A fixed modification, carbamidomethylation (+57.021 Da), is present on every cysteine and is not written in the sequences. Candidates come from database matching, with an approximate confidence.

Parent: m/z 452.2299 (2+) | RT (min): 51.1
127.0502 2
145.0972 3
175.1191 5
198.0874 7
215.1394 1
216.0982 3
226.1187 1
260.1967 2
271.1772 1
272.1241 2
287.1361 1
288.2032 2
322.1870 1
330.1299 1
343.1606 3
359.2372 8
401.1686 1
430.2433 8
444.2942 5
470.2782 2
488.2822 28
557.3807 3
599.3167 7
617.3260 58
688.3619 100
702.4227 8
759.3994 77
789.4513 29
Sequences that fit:
- (carb)-TAAEEALR - fairly high, 90%
PTMs: carbamylation on the N-terminus | Precursor mass error: -0.6 ppm | Explained intensity: 81% | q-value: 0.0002 | Protein match: Laminin subunit gamma-1 (LAMC1, P11047) | Location: 1382-1389 | Organism: Homo sapiens | Neutral mass: 902.445 Da | Stretches of unproven order: none
Ions assigned:
y1 175.1191
b2-18 198.0874
b2 216.0982
y2-17 271.1772
internal-AAE 272.1241
b3 287.1361
y2 288.2032
internal-AEE 330.1299
y3 359.2372
internal-AAEE 401.1686
y4 488.2822
y5-18 599.3167
y5 617.3260
y6 688.3619
y7 759.3994

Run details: organism=Homo sapiens. Recorded for this sample: clinical group: ovarian cancer metastasis; extract: ECM enrichment, urea solubilization, trypsin digest. The proteins were cleaved with trypsin. What were the spectra measured on? Q Exactive.